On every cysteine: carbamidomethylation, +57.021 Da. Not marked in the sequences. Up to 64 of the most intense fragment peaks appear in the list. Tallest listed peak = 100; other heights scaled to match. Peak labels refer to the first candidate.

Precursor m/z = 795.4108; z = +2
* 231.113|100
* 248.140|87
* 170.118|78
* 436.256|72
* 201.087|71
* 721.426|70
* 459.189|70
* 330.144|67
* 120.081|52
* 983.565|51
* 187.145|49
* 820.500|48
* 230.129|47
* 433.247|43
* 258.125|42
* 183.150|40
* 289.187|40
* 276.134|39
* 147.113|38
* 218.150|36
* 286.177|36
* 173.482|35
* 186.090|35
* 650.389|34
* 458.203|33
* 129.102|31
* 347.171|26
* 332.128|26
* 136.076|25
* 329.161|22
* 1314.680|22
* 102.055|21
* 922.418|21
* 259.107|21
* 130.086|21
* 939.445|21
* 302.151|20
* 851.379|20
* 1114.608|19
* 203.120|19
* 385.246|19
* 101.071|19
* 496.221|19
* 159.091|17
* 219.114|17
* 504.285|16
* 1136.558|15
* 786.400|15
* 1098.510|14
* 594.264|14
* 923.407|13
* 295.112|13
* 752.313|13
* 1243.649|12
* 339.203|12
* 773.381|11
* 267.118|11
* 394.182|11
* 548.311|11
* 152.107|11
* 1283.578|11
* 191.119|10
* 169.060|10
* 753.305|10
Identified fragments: 101.071 a1, 102.055 imm(E), 120.081 imm(F), 129.102 y1-H2O, 130.086 y1-NH3, 136.076 imm(Y), 147.113 y1, 191.119 int(FA-CO), 201.087 int(AE), 218.150 y2, 219.114 int(FA), 248.140 a2, 258.125 b2-H2O, 259.107 b2-NH3, 267.118 int(MY-CO), 276.134 b2, 286.177 int(AK(hib)), 289.187 y3, 295.112 int(MY), 329.161 b3-H2O, 330.144 b3-NH3, 332.128 int(AEM), 347.171 b3, 385.246 int(VAK(hib)), 394.182 int(MYV), 433.247 int(AK(hib)F), 436.256 y4, 458.203 b4-H2O, 459.189 b4-NH3, 504.285 int(AK(hib)FA), 548.311 int(YVAK(hib)), 650.389 y5, 721.426 y6, 752.313 b6-H2O, 753.305 b6-NH3, 786.400 prec-H2O 2+, 820.500 y7, 851.379 b7-H2O, 922.418 b8-H2O, 923.407 b8-NH3, 983.565 y8, 1114.608 y9, 1136.558 b9-H2O, 1243.649 y10, 1314.680 y11
Plausible peptides:
* QFAEMYVAK(hib)FAAK, probability 90%
Calculated monoisotopic mass: 1588.7960 Da
Precursor error: +7.0 ppm
Explained intensity: 71%
Cleavages seen: 11 of 12
Protein: Elongation factor 2 (Eef2, P58252)
Organism: Mus musculus
Neutral mass: 1588.807 Da

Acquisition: The sample derives from Mus musculus. Proteolysis was carried out with trypsin. Recorded with HCD fragmentation (instrument: Q Exactive Plus).